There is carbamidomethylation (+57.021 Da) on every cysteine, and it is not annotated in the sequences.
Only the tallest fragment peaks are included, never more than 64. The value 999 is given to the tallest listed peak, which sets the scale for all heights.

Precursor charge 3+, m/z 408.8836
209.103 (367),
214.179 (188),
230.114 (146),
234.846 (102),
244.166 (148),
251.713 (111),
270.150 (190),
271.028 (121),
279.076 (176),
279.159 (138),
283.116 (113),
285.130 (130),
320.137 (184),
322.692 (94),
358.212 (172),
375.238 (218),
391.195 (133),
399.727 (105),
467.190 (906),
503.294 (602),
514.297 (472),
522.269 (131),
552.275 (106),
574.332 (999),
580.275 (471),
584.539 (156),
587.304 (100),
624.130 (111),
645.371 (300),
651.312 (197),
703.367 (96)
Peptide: HAEELAAQK[+72.0211]R, probability 0.75
Peak identities: 574.33 -> y4 | 467.19 -> b4 | 503.29 -> y3 | 580.28 -> b5 | 209.10 -> b2 | 645.37 -> y5 | 375.24 -> y2 | 651.31 -> b6 | 320.14 -> b3-18 | 358.21 -> y2-17 | 279.16 -> y4-17(2+)

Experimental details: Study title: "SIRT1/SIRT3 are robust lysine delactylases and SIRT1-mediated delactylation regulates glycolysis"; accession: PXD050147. The sample was prepared from Homo sapiens. Sample conditions: strain: HepG2; material: cells; health: hepatoblastoma; genotype: SIRT1 knockout; extract: lysine lactylation peptide enrichment (pan anti-Kla). Digest: trypsin. Note that the data were acquired on Q Exactive HF with HCD fragmentation.